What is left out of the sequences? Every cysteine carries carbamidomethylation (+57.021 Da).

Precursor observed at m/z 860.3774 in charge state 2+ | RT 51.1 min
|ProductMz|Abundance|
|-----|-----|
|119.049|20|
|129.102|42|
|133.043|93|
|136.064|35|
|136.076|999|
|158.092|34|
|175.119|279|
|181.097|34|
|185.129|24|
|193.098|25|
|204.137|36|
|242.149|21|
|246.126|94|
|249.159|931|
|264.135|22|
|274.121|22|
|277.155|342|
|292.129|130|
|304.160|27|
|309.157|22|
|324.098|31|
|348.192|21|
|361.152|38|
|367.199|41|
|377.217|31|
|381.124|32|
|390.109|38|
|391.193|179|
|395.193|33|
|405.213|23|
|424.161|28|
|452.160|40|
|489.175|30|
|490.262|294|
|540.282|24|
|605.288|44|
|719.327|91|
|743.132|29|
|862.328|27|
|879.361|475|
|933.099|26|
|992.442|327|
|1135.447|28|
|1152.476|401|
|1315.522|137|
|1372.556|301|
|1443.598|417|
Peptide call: YIAGYCICNDVSER
Posterior probability: 99%
Mods: only the fixed ones
Elemental formula: C72H110N20O25S2
Matched intensity: 91%
Bonds covered: 12 of 13
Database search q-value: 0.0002
Measured neutral mass: 1718.740 Da
Peak identities:
  175.12 y1+
  304.16 y2+
  391.19 y3+
  490.26 y4+
  605.29 y5+
  719.33 y6+
  879.36 y7+
  992.44 y8+
  1152.48 y9+
  1372.56 y11+
  1443.60 y12+
  277.16 b2+
  348.19 b3+
  405.21 b4+
  158.09 y1-NH3+
  862.33 y7-NH3+
  1135.45 y9-NH3+
  249.16 a2+
  377.22 a4+
  185.13 internal-IA
  242.15 internal-IAG
  246.13 internal-CI-CO
  274.12 internal-CI
  292.13 internal-AGY
  324.10 internal-YC
  381.12 internal-GYC
  390.11 internal-CND
  452.16 internal-AGYC
  489.18 internal-CNDV
  133.04 C(cam) immonium
  136.08 Y immonium

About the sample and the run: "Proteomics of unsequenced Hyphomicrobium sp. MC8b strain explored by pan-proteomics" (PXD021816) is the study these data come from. Source species: Hyphomicrobium sp. MC8b. Recorded for this sample: strain: MC8b; material: cells; medium: mineral minimal medium; time: exponential phase; genome: PRJEB40967. The proteins had been digested by trypsin. Instrument | Q Exactive HF.